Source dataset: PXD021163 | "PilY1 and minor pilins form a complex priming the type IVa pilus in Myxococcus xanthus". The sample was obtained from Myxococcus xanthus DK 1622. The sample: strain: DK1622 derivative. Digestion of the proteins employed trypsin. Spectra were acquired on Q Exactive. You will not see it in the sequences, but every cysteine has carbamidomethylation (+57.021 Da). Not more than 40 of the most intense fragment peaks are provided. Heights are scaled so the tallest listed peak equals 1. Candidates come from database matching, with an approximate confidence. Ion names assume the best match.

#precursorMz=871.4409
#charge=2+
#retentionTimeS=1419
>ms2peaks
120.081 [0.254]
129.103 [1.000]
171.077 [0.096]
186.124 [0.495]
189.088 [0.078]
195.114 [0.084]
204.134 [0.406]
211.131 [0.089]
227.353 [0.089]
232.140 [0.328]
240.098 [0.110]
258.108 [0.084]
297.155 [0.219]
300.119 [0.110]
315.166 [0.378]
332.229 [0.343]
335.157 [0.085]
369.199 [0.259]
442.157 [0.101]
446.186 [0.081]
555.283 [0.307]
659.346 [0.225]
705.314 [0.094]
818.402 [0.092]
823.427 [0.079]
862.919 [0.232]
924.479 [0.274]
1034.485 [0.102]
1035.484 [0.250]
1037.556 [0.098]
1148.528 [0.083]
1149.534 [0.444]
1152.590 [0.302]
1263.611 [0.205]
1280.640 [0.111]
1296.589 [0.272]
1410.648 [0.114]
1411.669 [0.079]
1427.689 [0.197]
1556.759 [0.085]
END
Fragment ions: y2 +GK = 204.13; y3 +K = 332.23; y7 = 823.43; y8 +T = 924.48; y9 +I = 1037.56; y10 +D = 1152.59; y11 +Q = 1280.64; y12 +F = 1427.69; y13 +E = 1556.76; b2 +GK = 186.12; b3 +E = 315.17; b6 +FQD = 705.31; b7 +I = 818.40; b12 = 1410.65; y1-H2O = 129.10; y11-NH3 = 1263.61; b3-H2O = 297.16; precursor-NH3 2+ = 862.92; TNET internal = 446.19; immonium F = 120.08
Suggested sequence: GKEFQDITNETFKGK (confidence 0.99)
Modifications: none | Chemical formula: C77H120N20O26 | Calculated monoisotopic mass: 1740.8683 Da | Precursor mass error: -0.6 ppm | Intensity explained: 61% | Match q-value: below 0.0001